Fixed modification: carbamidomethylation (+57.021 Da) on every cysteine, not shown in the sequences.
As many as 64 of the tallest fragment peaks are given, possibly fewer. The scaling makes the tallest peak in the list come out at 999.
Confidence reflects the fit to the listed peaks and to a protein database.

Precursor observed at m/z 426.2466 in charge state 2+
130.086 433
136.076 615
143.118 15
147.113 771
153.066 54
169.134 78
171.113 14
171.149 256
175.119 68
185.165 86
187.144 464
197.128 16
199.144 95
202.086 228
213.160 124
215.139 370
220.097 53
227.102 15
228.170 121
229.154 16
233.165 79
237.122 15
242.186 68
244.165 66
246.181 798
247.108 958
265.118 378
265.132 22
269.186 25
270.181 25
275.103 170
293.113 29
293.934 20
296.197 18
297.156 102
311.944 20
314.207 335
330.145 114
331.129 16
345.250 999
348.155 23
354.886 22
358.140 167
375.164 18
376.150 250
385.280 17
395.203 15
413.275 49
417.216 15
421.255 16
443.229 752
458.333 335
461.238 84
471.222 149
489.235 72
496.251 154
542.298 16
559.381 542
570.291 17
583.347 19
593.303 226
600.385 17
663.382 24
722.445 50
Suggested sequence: EYTIVVK, probability 70%; alternatively EYTLVVK, probability 30%
Measured neutral mass: 850.479 Da
Peak annotations, taking the likeliest candidate:
  147.113 y1
  246.181 y2
  345.250 y3
  458.333 y4
  559.381 y5
  722.445 y6
  293.113 b2
  130.086 y1-NH3
  228.170 y2-H2O
  229.154 y2-NH3
  275.103 b2-H2O
  376.150 b3-H2O
  489.235 b4-H2O
  265.118 a2
  171.149 internal VV-CO
  185.165 internal IV-CO
  187.144 internal TI-CO
  197.128 internal TI-H2O
  199.144 internal VV
  213.160 internal IV
  215.139 internal TI
  296.197 internal TIV-H2O
  314.207 internal TIV
  413.275 internal TIVV
  136.076 immonium Y

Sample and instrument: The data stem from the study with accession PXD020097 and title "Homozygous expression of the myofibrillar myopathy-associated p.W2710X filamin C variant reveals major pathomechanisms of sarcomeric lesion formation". Taxon: Mus musculus. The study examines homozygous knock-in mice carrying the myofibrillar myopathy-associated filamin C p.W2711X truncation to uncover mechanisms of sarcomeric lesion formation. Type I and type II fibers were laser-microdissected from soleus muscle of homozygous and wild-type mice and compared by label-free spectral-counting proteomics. The sample: material: soleus muscle fiber sarcoplasm, laser-microdissected; extract: tryptic digest. Digest: trypsin. Mass spectrometer: Q Exactive.